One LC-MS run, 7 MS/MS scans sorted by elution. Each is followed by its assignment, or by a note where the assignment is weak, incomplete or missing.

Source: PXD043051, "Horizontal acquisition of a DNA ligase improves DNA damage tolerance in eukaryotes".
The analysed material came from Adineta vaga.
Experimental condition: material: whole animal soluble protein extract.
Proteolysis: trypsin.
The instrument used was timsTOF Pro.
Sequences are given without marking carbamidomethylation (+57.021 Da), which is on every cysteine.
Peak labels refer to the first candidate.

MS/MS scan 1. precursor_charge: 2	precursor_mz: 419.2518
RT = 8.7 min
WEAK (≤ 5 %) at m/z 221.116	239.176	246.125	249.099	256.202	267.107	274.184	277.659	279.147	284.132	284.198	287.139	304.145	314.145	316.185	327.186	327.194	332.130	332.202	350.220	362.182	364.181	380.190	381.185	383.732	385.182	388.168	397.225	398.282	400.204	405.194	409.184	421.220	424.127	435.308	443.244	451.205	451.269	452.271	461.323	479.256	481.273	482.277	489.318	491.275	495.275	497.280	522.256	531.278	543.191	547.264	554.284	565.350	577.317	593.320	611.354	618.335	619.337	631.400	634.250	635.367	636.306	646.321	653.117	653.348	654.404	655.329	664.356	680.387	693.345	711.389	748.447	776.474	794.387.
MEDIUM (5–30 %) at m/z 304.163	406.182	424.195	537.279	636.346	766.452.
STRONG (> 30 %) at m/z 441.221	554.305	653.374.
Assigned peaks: 249.099 -> int(HE-H2O), 256.202 -> a3, 267.107 -> int(HE), 277.659 -> y4(2+), 284.198 -> b3, 287.139 -> y2-NH3, 304.163 -> y2, 327.194 -> y5(2+), 350.220 -> int(VLH), 362.182 -> int(LHE-H2O), 380.190 -> int(LHE), 383.732 -> y6(2+), 424.195 -> y3-NH3, 441.221 -> y3, 537.279 -> y4-NH3, 554.305 -> y4, 635.367 -> y5-H2O, 636.346 -> y5-NH3, 653.374 -> y5, 748.447 -> y6-H2O, 766.452 -> y6
Assignment: ALVLHER, tentative / AIVIHER, tentative
Measured neutral mass: 836.489 Da

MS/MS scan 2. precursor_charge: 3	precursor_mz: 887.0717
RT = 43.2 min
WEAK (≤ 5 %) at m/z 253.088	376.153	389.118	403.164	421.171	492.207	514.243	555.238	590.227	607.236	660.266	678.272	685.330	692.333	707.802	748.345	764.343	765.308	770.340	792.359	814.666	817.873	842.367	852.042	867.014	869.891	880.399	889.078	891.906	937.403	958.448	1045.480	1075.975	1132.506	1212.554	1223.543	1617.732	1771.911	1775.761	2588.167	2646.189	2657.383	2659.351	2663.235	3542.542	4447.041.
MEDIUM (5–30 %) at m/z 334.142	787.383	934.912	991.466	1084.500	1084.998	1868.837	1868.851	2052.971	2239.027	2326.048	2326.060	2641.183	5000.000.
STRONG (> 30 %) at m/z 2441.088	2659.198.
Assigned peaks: 334.142 -> b3, 403.164 -> b4-H2O, 421.171 -> b4, 492.207 -> b5, 514.243 -> y9-H2O(2+), 607.236 -> b6, 660.266 -> b7-H2O, 678.272 -> b7, 707.802 -> b13(2+), 764.343 -> b14(2+), 787.383 -> y6, 817.873 -> y14(2+), 842.367 -> b16-H2O(2+), 958.448 -> y8, 991.466 -> y17(2+), 1045.480 -> y9, 1075.975 -> y19-NH3(2+), 1084.500 -> y19(2+), 1084.998 -> y19(2+) isotope, 1132.506 -> y10, 1617.732 -> y14-NH3, 1868.837 -> y16, 2052.971 -> y18, 2239.027 -> y20, 2326.060 -> y21, 2441.088 -> y22, 2588.167 -> y23, 2659.198 -> precursor
Assignment: AFDSADALSFHDHLSSGNPNYHTR, confident
Bonds covered: 14 of 23; Measured neutral mass: 2658.193 Da

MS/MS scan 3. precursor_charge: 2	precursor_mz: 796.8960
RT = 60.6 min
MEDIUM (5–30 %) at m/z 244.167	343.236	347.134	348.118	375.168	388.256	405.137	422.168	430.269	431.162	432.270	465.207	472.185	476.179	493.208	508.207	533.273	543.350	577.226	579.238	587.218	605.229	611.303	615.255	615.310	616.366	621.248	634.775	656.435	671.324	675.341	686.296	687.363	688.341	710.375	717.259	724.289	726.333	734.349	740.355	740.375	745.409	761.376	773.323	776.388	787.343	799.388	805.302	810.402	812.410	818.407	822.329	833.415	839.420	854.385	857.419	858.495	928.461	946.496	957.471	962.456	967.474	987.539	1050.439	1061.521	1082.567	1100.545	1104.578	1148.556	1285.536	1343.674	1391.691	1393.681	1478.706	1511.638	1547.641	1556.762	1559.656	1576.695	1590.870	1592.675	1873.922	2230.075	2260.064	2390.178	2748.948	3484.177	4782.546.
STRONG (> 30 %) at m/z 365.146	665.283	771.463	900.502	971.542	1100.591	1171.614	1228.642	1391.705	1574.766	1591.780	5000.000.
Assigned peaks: 244.167 -> y2, 343.236 -> y3, 430.269 -> y4, 543.350 -> y5, 656.435 -> y6, 771.463 -> y7, 805.302 -> b8-NH3, 822.329 -> b8, 900.502 -> y8, 987.539 -> y9, 1050.439 -> b10
Assignment: NAYGAESEDLLSVPK, fairly confident
Bonds covered: 8 of 14; Measured neutral mass: 1591.777 Da

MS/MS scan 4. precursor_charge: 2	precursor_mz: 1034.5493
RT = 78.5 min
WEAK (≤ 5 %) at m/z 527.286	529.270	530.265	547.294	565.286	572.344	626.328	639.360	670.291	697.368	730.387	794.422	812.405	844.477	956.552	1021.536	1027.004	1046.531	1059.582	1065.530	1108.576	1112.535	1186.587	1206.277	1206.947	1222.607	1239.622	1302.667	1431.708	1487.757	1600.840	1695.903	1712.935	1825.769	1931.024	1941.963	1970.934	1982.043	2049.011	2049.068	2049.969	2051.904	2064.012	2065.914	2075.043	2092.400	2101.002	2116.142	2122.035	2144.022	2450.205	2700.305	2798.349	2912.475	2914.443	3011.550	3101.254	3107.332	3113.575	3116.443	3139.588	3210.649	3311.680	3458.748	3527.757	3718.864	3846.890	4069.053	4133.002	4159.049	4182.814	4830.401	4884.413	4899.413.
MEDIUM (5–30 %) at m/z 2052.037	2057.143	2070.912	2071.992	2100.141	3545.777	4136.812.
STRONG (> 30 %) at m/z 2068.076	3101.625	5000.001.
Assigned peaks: 670.291 -> b5, 730.387 -> y6, 956.552 -> y8, 1112.535 -> b9, 1931.024 -> y16, 2068.076 -> precursor
Assignment: HQQFETELVLLAQDIQR, fairly confident
Bonds covered: 4 of 16; Measured neutral mass: 2067.084 Da

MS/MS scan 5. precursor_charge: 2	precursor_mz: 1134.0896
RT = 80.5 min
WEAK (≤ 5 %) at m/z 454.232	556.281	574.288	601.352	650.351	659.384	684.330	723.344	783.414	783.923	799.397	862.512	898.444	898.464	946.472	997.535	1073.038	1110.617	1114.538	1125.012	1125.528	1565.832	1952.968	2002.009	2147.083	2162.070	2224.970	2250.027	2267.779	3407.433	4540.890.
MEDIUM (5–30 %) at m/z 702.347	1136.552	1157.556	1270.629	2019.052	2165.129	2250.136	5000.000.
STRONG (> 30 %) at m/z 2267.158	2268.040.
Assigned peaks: 454.232 -> int(PDLQ), 556.281 -> b5-H2O, 574.288 -> b5, 650.351 -> int(PDLQPV), 659.384 -> y6, 684.330 -> b6-H2O, 702.347 -> b6, 783.414 -> y15(2+), 783.923 -> y15(2+) isotope, 799.397 -> b7, 898.464 -> b8, 997.535 -> b9, 1110.617 -> b10, 1157.556 -> y11, 1270.629 -> y12, 1565.832 -> y15, 2002.009 -> y19-NH3, 2019.052 -> y19, 2267.158 -> precursor
Assignment: TFPDLQPVVLPDNGDGTVNIR, fairly confident
Bonds covered: 8 of 20; Measured neutral mass: 2266.165 Da

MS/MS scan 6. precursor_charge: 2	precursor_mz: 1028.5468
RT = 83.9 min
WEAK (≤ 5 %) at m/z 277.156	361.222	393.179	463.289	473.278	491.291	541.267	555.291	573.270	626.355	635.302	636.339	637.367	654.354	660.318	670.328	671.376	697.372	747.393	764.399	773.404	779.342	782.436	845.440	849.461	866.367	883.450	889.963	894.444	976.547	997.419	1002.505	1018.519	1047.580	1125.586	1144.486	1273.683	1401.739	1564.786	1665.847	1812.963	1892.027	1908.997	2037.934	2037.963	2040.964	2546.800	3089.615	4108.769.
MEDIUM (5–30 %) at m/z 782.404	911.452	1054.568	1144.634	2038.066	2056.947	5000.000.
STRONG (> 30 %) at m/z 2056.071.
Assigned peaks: 277.156 -> b2, 361.222 -> y3, 393.179 -> int(TYQ), 463.289 -> a4, 473.278 -> b4-H2O, 491.291 -> b4, 626.355 -> a5, 636.339 -> b5-H2O, 637.367 -> y5, 654.354 -> b5, 764.399 -> b6-H2O, 782.404 -> b6, 889.963 -> y15(2+), 911.452 -> b7, 976.547 -> y8, 1047.580 -> y9, 1144.634 -> y10, 1273.683 -> y11, 1401.739 -> y12, 1564.786 -> y13, 1665.847 -> y14, 1892.027 -> y16
Assignment: YLLTYQEPAPIEYIVSR isolated at M+1, fairly confident
Bonds covered: 11 of 16; Measured neutral mass: 2055.079 Da (M+1 peak)

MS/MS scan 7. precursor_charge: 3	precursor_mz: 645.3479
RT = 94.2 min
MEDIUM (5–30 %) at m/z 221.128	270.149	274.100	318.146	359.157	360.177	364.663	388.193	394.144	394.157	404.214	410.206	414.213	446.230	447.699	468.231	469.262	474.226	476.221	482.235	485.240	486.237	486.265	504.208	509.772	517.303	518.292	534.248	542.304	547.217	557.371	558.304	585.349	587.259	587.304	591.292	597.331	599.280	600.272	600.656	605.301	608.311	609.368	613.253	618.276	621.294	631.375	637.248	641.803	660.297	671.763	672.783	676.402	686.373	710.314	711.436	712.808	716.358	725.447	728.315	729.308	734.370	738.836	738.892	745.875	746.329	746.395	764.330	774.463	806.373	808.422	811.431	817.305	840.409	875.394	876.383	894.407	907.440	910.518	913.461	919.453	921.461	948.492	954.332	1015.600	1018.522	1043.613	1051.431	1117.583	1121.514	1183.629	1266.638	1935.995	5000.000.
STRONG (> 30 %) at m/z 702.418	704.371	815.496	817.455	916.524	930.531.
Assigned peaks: 270.149 -> b3-H2O, 414.213 -> int(IWN), 518.292 -> y5, 587.304 -> b6, 704.371 -> y6, 716.358 -> b7-H2O, 734.370 -> b7, 817.455 -> y7, 916.524 -> y8, 919.453 -> b9, 1015.600 -> y9, 1018.522 -> b10, 1117.583 -> b11
Assignment: ISSADLFGQVVIWNLSGK, fairly confident
Bonds covered: 7 of 17; Measured neutral mass: 1933.022 Da